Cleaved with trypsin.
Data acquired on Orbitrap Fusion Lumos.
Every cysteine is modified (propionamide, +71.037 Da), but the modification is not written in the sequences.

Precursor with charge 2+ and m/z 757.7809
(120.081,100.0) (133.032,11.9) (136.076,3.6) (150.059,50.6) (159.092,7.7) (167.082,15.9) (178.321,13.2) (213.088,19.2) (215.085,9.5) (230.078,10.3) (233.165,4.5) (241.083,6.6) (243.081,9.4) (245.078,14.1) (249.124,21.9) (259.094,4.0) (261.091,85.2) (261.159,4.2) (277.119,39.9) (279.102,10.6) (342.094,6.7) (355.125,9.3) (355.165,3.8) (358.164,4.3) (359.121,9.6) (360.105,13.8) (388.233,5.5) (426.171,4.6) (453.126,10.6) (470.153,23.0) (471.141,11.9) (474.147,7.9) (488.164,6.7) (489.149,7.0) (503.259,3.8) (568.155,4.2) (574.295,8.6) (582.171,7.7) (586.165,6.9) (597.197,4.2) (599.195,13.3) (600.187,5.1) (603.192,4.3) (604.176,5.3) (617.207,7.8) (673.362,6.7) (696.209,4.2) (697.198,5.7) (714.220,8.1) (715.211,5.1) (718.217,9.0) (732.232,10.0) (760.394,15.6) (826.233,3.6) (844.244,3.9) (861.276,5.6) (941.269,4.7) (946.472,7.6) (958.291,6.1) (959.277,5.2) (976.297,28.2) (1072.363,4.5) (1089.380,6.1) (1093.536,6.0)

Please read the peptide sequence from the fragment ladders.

The precursor, m/z 757.7809 with charge state 2+, has neutral mass 1513.547 Da.

Series: y; read from: C-terminus; start: water plus a proton (19.018):
y1 150.059: +131.041 = M
y2 279.102: +129.043 = E
y3 426.171: +147.069 = F
From the last y ion to the whole peptide (MH+): 1088.38 = a gap (residues unknown)

b ladder from the N-terminus, baseline proton = 1.007:
b2 259.094: +258.087 = possibly E + E
b4 488.164: +229.070 = possibly D + N (order not shown)
b5 617.207: +129.043 = E
b6 732.232: +115.025 = D
b7 861.276: +129.044 = E
b8 976.297: +115.021 = D
b9 1089.380: +113.083 = L/I
Gap between the last b ion and the whole peptide (MH+, less water): 407.16 = a gap (residues unknown)

Together the steps give <gap 258.087><gap 229.070>EDEDLFEM, with each open stretch written as its mass. Each L may be isoleucine.

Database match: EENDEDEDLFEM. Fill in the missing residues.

- EE: calculated 258.085, observed 258.087
- ND: calculated 229.070, observed 229.070
Peptide mass: 1513.540 Da (calculated).

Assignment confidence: 0.99
Peak assignments: imm. F at 120.08 | y1 at 150.06 | internal ND at 230.08 | internal LF-CO at 233.17 | b2-H2O at 241.08 | internal DE at 245.08 | internal FE-CO at 249.12 | b2 at 259.09 | y2-H2O at 261.09 | internal LF at 261.16 | internal FE at 277.12 | y2 at 279.10 | internal DED-H2O at 342.09 | b3-H2O at 355.13 | internal EDL at 358.16 | internal END at 359.12 | internal DED at 360.11 | y3 at 426.17 | b4-H2O at 470.15 | b4-NH3 at 471.14 | internal NDED at 474.15 | b4 at 488.16 | internal DEDE at 489.15 | b5-H2O at 599.20 | b5 at 617.21 | b6-H2O at 714.22 | b6-NH3 at 715.21 | b6 at 732.23 | b7-NH3 at 844.24 | b7 at 861.28 | b8-H2O at 958.29 | b8-NH3 at 959.28 | b8 at 976.30 | b9-NH3 at 1072.36 | b9 at 1089.38